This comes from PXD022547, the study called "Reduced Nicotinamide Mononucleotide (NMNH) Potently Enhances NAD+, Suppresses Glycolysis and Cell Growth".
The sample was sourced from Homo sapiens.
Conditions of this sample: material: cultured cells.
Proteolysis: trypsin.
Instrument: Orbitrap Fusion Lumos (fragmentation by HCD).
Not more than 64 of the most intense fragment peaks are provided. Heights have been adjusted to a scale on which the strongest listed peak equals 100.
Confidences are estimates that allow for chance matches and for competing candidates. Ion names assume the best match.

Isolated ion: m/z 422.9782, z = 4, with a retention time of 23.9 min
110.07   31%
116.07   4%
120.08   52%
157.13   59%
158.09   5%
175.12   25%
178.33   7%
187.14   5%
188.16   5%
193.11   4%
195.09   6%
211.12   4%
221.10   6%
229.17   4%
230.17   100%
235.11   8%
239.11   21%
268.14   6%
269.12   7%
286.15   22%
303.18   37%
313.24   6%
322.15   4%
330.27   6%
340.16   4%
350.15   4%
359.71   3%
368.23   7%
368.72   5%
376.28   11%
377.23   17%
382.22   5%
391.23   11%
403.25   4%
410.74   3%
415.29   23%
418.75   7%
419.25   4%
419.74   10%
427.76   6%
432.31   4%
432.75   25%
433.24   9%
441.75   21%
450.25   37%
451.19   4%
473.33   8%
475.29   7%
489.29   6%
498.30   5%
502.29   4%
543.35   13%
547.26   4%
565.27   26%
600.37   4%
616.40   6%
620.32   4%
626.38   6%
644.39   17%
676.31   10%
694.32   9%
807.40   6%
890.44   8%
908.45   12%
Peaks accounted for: y1 +R = 175.12, y2 +Q = 303.18, y3 +F = 450.25, y4 +D = 565.27, y5 +E = 694.32, y6 +L = 807.40, y7 +T = 908.45, b2 +K[TMT6plex]G = 415.29, b3 +Q = 543.35, b4 +T = 644.39, b5 2+ +H = 391.23, b6 2+ +T = 441.75, b7 2+ +L = 498.30, y1-NH3 = 158.09, y2-NH3 = 286.15, y4-H2O = 547.26, y5-H2O = 676.31, y7-H2O = 890.44, b4-H2O = 626.38, b5-H2O 2+ = 382.22, b6-H2O 2+ = 432.75, b6-NH3 2+ = 433.24, b7-H2O 2+ = 489.29, a1 = 330.27, a4 = 616.40, int TH-CO = 211.12, int TH-H2O = 221.10, int TH = 239.11, int THT-H2O = 322.15, int THT = 340.16, immonium H = 110.07, immonium F = 120.08, cleaved tag = 230.17
Candidates, best first:
* K[TMT6plex]GQTHTLEDFQR, 0.70
* [TMT6plex]-KGQTHTLEDFQR, 0.25
Too few site-determining ions to place the modification firmly.
Protein match: 3-hydroxyacyl-CoA dehydrogenase type-2 (HSD17B10, Q99714)